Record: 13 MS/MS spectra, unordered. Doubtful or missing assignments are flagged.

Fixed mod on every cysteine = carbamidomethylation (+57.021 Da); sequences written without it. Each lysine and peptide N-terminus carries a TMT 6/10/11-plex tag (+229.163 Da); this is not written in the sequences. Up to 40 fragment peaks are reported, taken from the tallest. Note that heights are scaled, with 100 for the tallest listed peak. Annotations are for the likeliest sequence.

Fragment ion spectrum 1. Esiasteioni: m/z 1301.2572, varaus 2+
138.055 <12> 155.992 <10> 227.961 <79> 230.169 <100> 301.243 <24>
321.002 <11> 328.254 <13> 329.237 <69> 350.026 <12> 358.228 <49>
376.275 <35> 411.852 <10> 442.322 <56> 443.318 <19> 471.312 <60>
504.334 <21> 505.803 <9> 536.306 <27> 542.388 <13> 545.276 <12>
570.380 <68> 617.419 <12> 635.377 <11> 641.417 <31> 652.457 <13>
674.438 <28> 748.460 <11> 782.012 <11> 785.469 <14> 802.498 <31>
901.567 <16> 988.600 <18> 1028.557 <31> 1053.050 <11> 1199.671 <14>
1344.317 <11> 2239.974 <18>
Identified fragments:
230.169	cleaved tag
570.380	b3
471.312	b2
358.228	b1
376.275	y1
1028.557	b8
802.498	y5
641.417	b4
674.438	y4
504.334	y2
443.318	a2
988.600	y7
901.567	y6
785.469	b6
542.388	a3
617.419	y3
Ranking:
  QLVAGSQDLGTSLLSVQGLQK selected as M+1 (99%)
Elemental formula: C108[13C]8H200N28[15N]2O36
Explained intensity: 55%
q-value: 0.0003
Neutral mass: 2600.500 Da (M+1 peak)
Stretches of unproven order: G5-S6, Q7-D8, L9-L14

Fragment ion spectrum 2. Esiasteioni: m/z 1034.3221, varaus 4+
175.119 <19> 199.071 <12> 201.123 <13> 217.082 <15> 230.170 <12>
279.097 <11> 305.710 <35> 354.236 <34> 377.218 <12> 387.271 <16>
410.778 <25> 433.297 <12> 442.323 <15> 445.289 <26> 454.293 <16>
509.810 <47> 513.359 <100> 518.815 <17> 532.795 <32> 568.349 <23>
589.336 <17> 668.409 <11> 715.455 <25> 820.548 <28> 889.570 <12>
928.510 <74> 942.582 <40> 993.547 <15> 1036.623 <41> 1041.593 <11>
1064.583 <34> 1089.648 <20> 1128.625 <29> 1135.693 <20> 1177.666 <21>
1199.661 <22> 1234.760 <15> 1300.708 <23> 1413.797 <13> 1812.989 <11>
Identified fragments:
513.359	b3
928.510	y8
1036.623	b8
1128.625	y10
820.548	b6
1300.708	y12
1199.661	y11
1135.693	b9
175.119	y1
387.271	y3
1234.760	b10
442.323	b2
217.082	internal SE
1413.797	y13
201.123	internal LS
230.170	cleaved tag
199.071	internal SE-H2O
889.570	b7-H2O
1041.593	y9
Ranking:
  VLAPPLSEVVTAGEESAIESIGQAAALTASLPISEDIVR selected as M+1 (85%)
Elemental formula: C179[13C]4H307N44[15N]O62
Explained intensity: 50%
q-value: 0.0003
Neutral mass: 4133.259 Da (M+1 peak)
Stretches of unproven order: V1-L2, P4-L6, S7-E8, T11-A26, P32-D36, I37-V38

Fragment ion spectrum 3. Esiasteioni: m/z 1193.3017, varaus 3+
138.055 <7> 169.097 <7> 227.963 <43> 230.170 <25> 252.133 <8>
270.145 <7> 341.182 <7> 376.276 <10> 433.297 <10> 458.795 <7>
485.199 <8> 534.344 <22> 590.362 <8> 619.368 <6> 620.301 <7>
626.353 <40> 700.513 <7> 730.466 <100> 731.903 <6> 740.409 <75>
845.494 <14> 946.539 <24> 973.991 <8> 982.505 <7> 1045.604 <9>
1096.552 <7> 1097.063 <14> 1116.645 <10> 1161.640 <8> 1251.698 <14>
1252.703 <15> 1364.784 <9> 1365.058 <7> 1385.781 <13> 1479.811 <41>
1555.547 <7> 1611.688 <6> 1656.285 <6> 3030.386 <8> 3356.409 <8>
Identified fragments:
730.466	y5
740.409	b9^2
1479.811	b9
626.353	b7^2
230.170	cleaved tag
946.539	y7
534.344	y3
1252.703	b7 13C
1251.698	b7
845.494	y6
1097.063	b16^2 13C
1385.781	y12
433.297	y2
1116.645	y9
376.276	y1
1045.604	y8
1364.784	b8
485.199	internal PNTGD
252.133	internal PAT-H2O
973.991	b14-NH3^2
1096.552	b16^2
341.182	internal PATA
169.097	internal PA
458.795	b4^2
270.145	internal PAT
982.505	b14^2
700.513	b2
Ranking:
  IKSEYGDIDPNTGDIDPATAVTDPVTGK selected as M+1 (99%)
Elemental formula: C148[13C]12H257N34[15N]3O54
Explained intensity: 80%
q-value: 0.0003
Neutral mass: 3576.883 Da (M+1 peak)
Stretches of unproven order: I1-K2, S3-E4, Y5-D7, P10-D14, I15-D16, P17-T19, P24-V25

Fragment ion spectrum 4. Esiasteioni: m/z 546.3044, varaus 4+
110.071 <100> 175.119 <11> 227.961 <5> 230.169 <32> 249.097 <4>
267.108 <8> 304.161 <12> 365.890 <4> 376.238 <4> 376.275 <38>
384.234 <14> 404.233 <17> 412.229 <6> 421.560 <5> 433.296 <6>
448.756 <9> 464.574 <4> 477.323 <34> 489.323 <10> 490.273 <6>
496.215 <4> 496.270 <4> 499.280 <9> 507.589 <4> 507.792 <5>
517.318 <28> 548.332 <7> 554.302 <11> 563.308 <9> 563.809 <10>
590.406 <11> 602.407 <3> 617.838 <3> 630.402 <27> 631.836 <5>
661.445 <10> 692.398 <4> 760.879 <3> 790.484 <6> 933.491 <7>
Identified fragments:
110.071	imm H
376.275	y1
477.323	y2
230.169	cleaved tag
517.318	b3
630.402	b4
404.233	b2
384.234	b5^2
590.406	y3
554.302	b8-H2O^2
661.445	y4
489.323	a3
563.809	b8^2 13C
563.308	b8^2
499.280	b7^2
448.756	b6^2
267.108	internal HE
490.273	b7-H2O^2
790.484	y5
631.836	b9^2
421.560	b9^3
464.574	b10^3
496.215	internal HETQ
249.097	internal HE-H2O
507.589	b11^3
376.238	a2
760.879	b11^2
602.407	a4
Ranking:
  SSIIHETQHEEALTK selected as M+1 (99%)
Elemental formula: C89[13C]8H159N23[15N]2O31
Explained intensity: 85%
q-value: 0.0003
Neutral mass: 2181.188 Da (M+1 peak)
Stretches of unproven order: S1-S2

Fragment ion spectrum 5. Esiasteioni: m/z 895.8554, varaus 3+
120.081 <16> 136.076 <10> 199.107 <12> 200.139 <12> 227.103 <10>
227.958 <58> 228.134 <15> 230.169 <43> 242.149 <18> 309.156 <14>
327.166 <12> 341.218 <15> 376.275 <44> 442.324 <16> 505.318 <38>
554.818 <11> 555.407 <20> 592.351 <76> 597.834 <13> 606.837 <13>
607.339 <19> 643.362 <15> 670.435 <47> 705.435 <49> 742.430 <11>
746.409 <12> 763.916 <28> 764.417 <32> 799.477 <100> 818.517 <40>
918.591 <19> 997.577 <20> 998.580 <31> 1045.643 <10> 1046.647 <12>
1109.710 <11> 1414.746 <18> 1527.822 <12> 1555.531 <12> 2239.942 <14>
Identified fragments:
799.477	b5
592.351	y3
705.435	y4
670.435	b4
376.275	y1
230.169	cleaved tag
818.517	y5
505.318	y2
998.580	b7 13C
997.577	b7
555.407	b3
242.149	internal LQ
442.324	b2
228.134	internal NI
341.218	internal NIL
309.156	internal PTQ-H2O
200.139	internal NI-CO
327.166	internal PTQ
1046.647	y7 13C
199.107	internal PT
227.103	internal EP
1045.643	y7
Ranking:
  VLLDEPTQSSNILQVLLSEK selected as M+1 (95%)
Elemental formula: C114[13C]8H208N26[15N]2O38
Explained intensity: 67%
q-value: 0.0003
Neutral mass: 2684.544 Da (M+1 peak)
Stretches of unproven order: V1-L2, P6-T7, Q8-L13, Q14-V15

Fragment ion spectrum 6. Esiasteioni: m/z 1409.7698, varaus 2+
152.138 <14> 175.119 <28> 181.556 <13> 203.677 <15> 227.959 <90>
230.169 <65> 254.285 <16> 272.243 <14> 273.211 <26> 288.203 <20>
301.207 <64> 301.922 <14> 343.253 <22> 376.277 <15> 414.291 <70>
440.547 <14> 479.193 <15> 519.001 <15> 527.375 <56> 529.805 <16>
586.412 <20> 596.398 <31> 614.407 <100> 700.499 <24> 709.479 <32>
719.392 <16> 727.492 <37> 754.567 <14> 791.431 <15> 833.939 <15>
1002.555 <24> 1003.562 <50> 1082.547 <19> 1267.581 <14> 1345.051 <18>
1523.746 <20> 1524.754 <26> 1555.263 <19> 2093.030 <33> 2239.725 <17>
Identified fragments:
614.407	b4
414.291	b2
230.169	cleaved tag
301.207	b1
527.375	b3
1003.562	y9 13C
727.492	b5
709.479	b5-H2O
596.398	b4-H2O
175.119	y1
273.211	a1
1002.555	y9
288.203	y2
586.412	a4
Ranking:
  ALLSLPTAIADNAGYDSAQLVSELR selected as M+1 (80%)
  ALLSLPTAIADN(+0.98)AGYDSAQLVSELR (5%)
A deamidated peptide is hard to tell from a heavier isotope of the unmodified one.
Neutral mass: 2817.525 Da (M+1 peak)

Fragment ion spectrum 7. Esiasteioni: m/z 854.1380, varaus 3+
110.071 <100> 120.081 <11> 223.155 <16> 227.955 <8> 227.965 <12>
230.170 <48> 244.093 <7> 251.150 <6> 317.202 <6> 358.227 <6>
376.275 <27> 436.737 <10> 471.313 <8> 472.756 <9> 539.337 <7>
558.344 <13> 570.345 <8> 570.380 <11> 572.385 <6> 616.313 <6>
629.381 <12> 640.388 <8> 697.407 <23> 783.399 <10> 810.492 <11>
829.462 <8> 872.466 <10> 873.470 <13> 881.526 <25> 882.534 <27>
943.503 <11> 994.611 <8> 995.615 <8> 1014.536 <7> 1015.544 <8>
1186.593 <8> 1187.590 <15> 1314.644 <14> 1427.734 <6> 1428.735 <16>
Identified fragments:
110.071	imm H
230.170	cleaved tag
882.534	y6 13C
376.275	y1
881.526	y6
697.407	y4
223.155	internal LH-CO
1428.735	b12 13C
1187.590	b10 13C
1314.644	b11
558.344	b3
873.470	b6 13C
629.381	b4
810.492	y5
943.503	b7
872.466	b6
1186.593	b10
995.615	y7 13C
640.388	y3
1015.544	b8 13C
994.611	y7
539.337	y2
244.093	internal QD
1014.536	b8
1427.734	b12
251.150	internal LH
317.202	b1
Ranking:
  SLQAQDAAGDQLHIALGTYK selected as M+2 (99%)
Elemental formula: C107[13C]8H186N28[15N]2O35
Explained intensity: 80%
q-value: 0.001
Neutral mass: 2559.392 Da (M+2 peak)
Stretches of unproven order: L2-Q3, Q5-D6, G9-D10

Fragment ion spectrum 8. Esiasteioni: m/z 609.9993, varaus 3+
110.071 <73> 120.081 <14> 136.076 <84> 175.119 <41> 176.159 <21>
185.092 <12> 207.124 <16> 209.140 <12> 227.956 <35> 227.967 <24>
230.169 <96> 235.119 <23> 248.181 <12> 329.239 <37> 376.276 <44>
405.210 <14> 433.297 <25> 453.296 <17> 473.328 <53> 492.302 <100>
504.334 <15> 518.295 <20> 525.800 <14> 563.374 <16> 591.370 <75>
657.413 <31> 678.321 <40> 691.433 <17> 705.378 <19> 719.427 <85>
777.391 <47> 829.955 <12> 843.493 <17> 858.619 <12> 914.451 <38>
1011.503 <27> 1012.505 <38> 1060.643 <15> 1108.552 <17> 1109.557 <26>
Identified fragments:
492.302	b2
230.169	cleaved tag
719.427	b4
136.076	imm Y
591.370	b3
110.071	imm H
777.391	y6
175.119	y1
678.321	y5
1012.505	y8 13C
914.451	y7
329.239	b1
1011.503	y8
1109.557	y9 13C
235.119	internal PH
518.295	y4
1108.552	y9
691.433	a4
563.374	a3
207.124	internal PH-CO
405.210	y3
525.800	b7^2
Ranking:
  VYVQPPHVCLTER selected as M+1 (99%)
Elemental formula: C79[13C]4H132N21[15N]O22S
Explained intensity: 71%
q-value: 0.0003
Neutral mass: 1826.976 Da (M+1 peak)
Stretches of unproven order: T11-E12

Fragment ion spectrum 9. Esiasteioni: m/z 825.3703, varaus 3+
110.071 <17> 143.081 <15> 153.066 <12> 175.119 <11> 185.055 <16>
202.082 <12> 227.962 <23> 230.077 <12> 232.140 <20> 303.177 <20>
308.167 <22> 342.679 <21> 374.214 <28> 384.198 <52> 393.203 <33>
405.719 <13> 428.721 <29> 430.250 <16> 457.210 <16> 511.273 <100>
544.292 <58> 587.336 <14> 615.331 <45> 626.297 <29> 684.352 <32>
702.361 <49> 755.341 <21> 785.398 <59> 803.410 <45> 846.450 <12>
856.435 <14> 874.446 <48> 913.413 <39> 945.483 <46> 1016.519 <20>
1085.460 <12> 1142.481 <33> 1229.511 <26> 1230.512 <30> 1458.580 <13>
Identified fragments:
511.273	y5
785.398	b6-H2O
544.292	b3
702.361	b5
874.446	b7
945.483	b8
615.331	b4
803.410	b6
913.413	y9
1142.481	y12
684.352	b5-H2O
1230.512	y13 13C
626.297	y6
374.214	y4
1229.511	y13
755.341	y7
303.177	y3
1016.519	b9
232.140	y2
110.071	imm H
430.250	b2
457.210	y9^2
143.081	internal AA
587.336	a4
856.435	b7-H2O
1458.580	y15
846.450	a7
1085.460	y11
202.082	internal SGG
230.077	internal NN(+0.98)
175.119	y1
Ranking:
  AENASTAAANN(+0.98)SGGDSAEDHAAGR (70%)
  AENASTAAAN(+0.98)NSGGDSAEDHAAGR (15%)
Neutral mass: 2473.089 Da

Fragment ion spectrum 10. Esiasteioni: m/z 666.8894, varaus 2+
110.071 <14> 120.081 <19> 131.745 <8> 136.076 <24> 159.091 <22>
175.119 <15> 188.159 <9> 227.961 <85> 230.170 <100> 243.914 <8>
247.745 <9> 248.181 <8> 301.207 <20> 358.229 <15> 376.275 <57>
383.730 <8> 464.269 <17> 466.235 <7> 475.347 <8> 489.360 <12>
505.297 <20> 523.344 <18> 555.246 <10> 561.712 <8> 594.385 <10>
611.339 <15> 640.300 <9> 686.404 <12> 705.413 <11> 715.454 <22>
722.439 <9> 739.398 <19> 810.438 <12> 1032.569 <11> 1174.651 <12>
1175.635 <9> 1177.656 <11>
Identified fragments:
230.170	cleaved tag
376.275	y1
136.076	imm Y
301.207	b1
120.081	imm F
739.398	b4
523.344	y2
464.269	b2
611.339	b3
810.438	b5
1032.569	y6
705.413	y4-NH3
594.385	y3
722.439	y4
Ranking:
  AYFQAFK (99%)
Elemental formula: C60[13C]8H99N11[15N]2O14
Mass error: -0.1 ppm
Explained intensity: 50%
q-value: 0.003
Neutral mass: 1331.764 Da
Termini: one end was not made by the enzyme
Stretches of unproven order: none

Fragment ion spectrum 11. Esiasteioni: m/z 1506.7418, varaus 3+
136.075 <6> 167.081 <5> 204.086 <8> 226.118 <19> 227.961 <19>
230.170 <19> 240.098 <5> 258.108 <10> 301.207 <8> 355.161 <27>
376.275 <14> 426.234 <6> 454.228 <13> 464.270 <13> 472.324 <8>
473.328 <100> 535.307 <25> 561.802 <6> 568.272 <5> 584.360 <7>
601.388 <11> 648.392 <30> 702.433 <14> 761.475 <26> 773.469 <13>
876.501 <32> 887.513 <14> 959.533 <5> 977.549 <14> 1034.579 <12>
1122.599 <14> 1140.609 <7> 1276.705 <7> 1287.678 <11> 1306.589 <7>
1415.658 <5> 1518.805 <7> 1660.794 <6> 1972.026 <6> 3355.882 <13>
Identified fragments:
473.328	y2
876.501	b6
648.392	b4
355.161	internal PQE
761.475	b5
535.307	b3
226.118	internal PQ
230.170	cleaved tag
376.275	y1
702.433	y4
887.513	y6
977.549	b7
1122.599	b8-H2O
454.228	internal PQEV
464.270	b2
773.469	y5
1034.579	y7
1287.678	b9
601.388	y3
258.108	internal EQ
301.207	b1
1140.609	b8
1518.805	y12
1276.705	y9
584.360	y3-NH3
1972.026	y16
136.075	imm Y
1660.794	b13
568.272	internal PQEVN
240.098	internal EQ-H2O
959.533	b7-H2O
Ranking:
  AYAIIDTYFSNGDDEAEQELAPQEVNGALEFNATQPK selected as M+1 (98%)
Elemental formula: C194[13C]8H304N46[15N]2O69
Explained intensity: 87%
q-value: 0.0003
Neutral mass: 4517.204 Da (M+1 peak)
Stretches of unproven order: S10-D13, D14-A21, P22-V25, N26-A28, L29-E30

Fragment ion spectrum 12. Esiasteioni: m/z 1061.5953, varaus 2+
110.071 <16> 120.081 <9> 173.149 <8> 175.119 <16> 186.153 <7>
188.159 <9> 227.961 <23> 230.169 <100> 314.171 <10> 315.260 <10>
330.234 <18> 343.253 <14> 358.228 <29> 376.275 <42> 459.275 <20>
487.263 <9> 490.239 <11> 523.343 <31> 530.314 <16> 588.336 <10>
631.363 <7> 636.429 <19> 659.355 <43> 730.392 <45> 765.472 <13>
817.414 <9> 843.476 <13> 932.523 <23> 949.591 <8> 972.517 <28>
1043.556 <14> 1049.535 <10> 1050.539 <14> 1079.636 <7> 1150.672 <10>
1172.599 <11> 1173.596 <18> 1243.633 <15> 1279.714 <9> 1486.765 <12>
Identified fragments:
230.169	cleaved tag
730.392	b5
659.355	b4
376.275	y1
523.343	y2
358.228	b1
972.517	b7
459.275	b2
636.429	y3
330.234	a1
1173.596	b9 13C
530.314	b3
1243.633	b10
1043.556	b8
765.472	y4
843.476	b6
1172.599	b9
314.171	internal EAL
120.081	imm F
949.591	y6
631.363	a4
Ranking:
  QTAEALEAEAIEIFK selected as M+1 (99%)
Elemental formula: C90[13C]8H159N19[15N]2O30
Explained intensity: 69%
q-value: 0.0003
Neutral mass: 2121.176 Da (M+1 peak)
Stretches of unproven order: none

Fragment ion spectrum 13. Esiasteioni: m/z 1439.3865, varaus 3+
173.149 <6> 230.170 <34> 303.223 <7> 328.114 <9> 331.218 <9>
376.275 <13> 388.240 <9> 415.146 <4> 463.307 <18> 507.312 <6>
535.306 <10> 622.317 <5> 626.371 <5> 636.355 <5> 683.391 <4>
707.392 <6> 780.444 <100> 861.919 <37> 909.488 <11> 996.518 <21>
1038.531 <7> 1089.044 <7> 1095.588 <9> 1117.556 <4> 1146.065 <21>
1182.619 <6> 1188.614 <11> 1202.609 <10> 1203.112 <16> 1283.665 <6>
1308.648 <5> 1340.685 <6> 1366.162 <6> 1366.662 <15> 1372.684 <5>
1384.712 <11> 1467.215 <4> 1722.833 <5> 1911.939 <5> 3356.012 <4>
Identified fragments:
780.444	y5
861.919	b14^2
230.170	cleaved tag
996.518	y7
1146.065	b21^2
463.307	y2
1203.112	y22-H2O^2
1366.662	b25^2 13C
376.275	y1
1384.712	y11
909.488	b7
535.306	b3
1202.609	b22^2
388.240	b2
331.218	b1
328.114	internal PDD
1095.588	y8
1038.531	b8
303.223	a1
1089.044	b19^2
1283.665	y10
1366.162	b25^2
1182.619	y9
707.392	b5
507.312	a3
1722.833	b14
1308.648	b24^2
626.371	y3
1911.939	y16
636.355	b4
683.391	y4
415.146	internal PDDS
1117.556	b20^2
Ranking:
  TGFTATTECRPVGDLGLGNGGIPDDSITTSVSEPGYSK selected as M+1 (99%)
Elemental formula: C179[13C]8H298N46[15N]2O66S
Explained intensity: 91%
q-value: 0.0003
Neutral mass: 4315.138 Da (M+1 peak)
Stretches of unproven order: C9-D14, L15-N19, P23-D24, S26-I27, S32-E33

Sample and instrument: The sample originates from Drosophila melanogaster. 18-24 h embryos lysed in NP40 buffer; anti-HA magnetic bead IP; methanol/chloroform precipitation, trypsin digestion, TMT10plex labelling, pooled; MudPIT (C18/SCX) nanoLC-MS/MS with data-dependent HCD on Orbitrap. Experimental condition: material: embryos; time: 18-24 h after egg laying; extract: anti-HA immunoprecipitation; mixed conditions: BRWD3-HA IP and Oregon-R control IP, 3 replicates each. The sample was digested using trypsin. Recorded with HCD fragmentation (instrument: Orbitrap Fusion).